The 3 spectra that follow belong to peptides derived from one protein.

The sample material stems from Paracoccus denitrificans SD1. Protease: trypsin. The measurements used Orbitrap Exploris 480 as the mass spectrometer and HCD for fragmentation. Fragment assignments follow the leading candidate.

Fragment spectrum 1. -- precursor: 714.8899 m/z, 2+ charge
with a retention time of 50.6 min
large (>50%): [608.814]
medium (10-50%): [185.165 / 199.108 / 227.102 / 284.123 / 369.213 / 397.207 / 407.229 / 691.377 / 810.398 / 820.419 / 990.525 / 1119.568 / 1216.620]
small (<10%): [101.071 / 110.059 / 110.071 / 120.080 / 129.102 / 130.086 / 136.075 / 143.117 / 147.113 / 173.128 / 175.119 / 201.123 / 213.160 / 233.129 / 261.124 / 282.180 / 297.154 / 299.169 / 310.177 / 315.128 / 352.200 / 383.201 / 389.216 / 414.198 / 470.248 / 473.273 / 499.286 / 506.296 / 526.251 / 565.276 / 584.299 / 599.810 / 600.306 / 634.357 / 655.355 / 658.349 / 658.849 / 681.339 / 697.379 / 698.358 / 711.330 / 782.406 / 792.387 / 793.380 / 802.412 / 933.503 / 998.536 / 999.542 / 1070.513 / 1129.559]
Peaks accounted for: y1 at 147.113 | y2 at 310.177 | y3 at 407.229 | y4 at 506.296 | y5 at 634.357 | y6 at 691.377 | y7 at 820.419 | y8 at 933.503 | y9 at 990.525 | y10 at 1119.568 | y11 at 1216.620 | y11 2+ at 608.814 | y12 2+ at 658.349 | b2 at 213.160 | y1-H2O at 129.102 | y1-NH3 at 130.086 | y3-H2O at 389.216 | y7-H2O at 802.412 | y11-H2O 2+ at 599.810 | y11-NH3 2+ at 600.306 | a2 at 185.165 | PE-CO internal at 199.108 | PE internal at 227.102 | PY-CO internal at 233.129 | PY internal at 261.124 | PEG internal at 284.123 | EGQ internal at 315.128 | PEGI internal at 397.207 | EGQV internal at 414.198 | PEGIE internal at 526.251 | imm. Q at 101.071 | imm. Y at 136.075 | y12 2+ M+1 at 658.849
Peptide candidates: {"LVPEGIEGQVPYK": 0.99}

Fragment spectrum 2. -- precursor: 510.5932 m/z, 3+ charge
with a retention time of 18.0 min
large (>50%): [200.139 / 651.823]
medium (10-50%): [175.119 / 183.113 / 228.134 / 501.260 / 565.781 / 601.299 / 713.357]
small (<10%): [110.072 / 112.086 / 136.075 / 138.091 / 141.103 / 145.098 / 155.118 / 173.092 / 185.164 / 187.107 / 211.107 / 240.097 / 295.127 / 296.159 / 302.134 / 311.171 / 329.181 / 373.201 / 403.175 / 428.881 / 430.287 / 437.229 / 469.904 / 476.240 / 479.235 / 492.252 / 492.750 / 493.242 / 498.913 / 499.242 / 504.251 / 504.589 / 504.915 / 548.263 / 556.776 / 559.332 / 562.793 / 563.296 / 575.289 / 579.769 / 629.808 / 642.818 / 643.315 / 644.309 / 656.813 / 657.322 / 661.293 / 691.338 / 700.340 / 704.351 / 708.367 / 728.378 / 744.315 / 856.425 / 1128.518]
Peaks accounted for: y1 at 175.119 | y3 at 430.287 | y4 at 559.332 | y6 2+ at 373.201 | y7 2+ at 437.229 | y8 2+ at 501.260 | y9 2+ at 565.781 | y10 2+ at 601.299 | y11 2+ at 651.823 | y12 2+ at 708.367 | b2 at 228.134 | b3 at 329.181 | b6 at 657.322 | b8 at 856.425 | y8-H2O 2+ at 492.252 | y8-NH3 2+ at 492.750 | y9-H2O 2+ at 556.776 | y11-H2O 2+ at 642.818 | y11-NH3 2+ at 643.315 | b2-NH3 at 211.107 | b3-H2O at 311.171 | a2 at 200.139 | parent-H2O 3+ at 504.589 | parent-NH3 3+ at 504.915 | TA-CO internal at 145.098 | TA internal at 173.092 | TAE internal at 302.134 | imm. R-NH3 at 112.086
Peptide candidates: {"NLTAEQQADEVRR": 0.99}

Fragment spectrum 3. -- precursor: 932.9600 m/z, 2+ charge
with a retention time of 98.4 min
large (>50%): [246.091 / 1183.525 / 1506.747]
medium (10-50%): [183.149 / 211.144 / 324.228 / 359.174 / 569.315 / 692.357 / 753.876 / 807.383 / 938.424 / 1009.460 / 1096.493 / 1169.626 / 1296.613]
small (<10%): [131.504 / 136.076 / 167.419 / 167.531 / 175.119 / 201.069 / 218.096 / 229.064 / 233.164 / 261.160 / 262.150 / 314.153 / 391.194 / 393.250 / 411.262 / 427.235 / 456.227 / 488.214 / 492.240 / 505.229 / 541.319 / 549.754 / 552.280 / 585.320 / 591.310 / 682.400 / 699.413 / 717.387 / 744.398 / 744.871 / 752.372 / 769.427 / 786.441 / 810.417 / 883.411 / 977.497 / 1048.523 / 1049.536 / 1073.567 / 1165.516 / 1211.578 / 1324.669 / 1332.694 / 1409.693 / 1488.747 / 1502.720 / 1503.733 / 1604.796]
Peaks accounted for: y1 at 175.119 | y2 at 262.150 | y3 at 391.194 | y4 at 492.240 | y5 at 591.310 | y6 at 692.357 | y7 at 807.383 | y8 at 938.424 | y9 at 1009.460 | y9 2+ at 505.229 | y10 at 1096.493 | y11 at 1183.525 | y12 at 1296.613 | y13 at 1409.693 | y14 at 1506.747 | y14 2+ at 753.876 | y15 2+ at 810.417 | b2 at 246.091 | b3 at 359.174 | b4 at 456.227 | b5 at 569.315 | b6 at 682.400 | b7 at 769.427 | y11-H2O at 1165.516 | y14-H2O at 1488.747 | y14-H2O 2+ at 744.871 | b2-NH3 at 229.064 | b5-NH3 at 552.280 | a2 at 218.096 | a5 at 541.319 | IP-CO internal at 183.149 | IP internal at 211.144 | IPL internal at 324.228 | PLLS internal at 411.262
Peptide candidates: {"MNIPLLSSAMDTVTESR": 0.99}

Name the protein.
Inosine-5'-monophosphate dehydrogenase (guaB, A1AZL0).

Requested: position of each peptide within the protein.
MNIPLLSSAMDTVTESR (38-54), NLTAEQQADEVRR (71-83), LVPEGIEGQVPYK (407-419).

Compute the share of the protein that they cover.
Sequence coverage is 9% (43 of 482 residues).